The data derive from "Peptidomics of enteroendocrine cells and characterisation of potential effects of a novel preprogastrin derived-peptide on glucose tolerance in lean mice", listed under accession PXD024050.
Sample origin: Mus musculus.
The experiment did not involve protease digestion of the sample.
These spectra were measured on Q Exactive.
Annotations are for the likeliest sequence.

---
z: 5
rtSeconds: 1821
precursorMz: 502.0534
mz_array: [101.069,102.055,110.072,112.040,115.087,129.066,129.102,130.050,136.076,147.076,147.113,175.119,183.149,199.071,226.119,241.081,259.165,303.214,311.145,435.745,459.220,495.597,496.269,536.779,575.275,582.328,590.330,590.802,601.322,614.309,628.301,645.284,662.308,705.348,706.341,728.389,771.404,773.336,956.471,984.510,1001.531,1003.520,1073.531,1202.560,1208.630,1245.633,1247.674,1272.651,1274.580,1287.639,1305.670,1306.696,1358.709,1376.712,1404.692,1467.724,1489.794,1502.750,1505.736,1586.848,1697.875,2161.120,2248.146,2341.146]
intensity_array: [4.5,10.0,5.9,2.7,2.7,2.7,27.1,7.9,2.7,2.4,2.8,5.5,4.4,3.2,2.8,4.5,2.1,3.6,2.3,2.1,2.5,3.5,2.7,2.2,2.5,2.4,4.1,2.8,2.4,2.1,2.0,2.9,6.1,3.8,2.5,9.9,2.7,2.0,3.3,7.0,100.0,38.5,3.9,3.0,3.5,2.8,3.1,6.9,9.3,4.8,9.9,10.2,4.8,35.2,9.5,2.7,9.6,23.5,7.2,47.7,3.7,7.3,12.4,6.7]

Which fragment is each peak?
mz,ion
102.055,a1
130.050,b1
175.119,y1
241.081,b2-H2O
303.214,y2
590.330,y5
601.322,y16 3+
705.348,y6
1073.531,y9-NH3
1305.670,y11
1358.709,y12-H2O
1376.712,y12
1489.794,y13
1586.848,y14
1697.875,y15-NH3
2161.120,y20
2248.146,y21

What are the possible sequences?
[+42.0106]-SESGSKSSQPLASKQEKDGTEKR
Estimated confidence: confident
Other contenders: n/a

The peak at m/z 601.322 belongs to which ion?
It is y16 3+ at m/z 601.322: the last 16 residues (SQPLASKQEKDGTEKR), charge 3+.

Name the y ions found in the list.
y1, y2, y5, y6, y11, y12, y13, y14, y16, y20 and y21.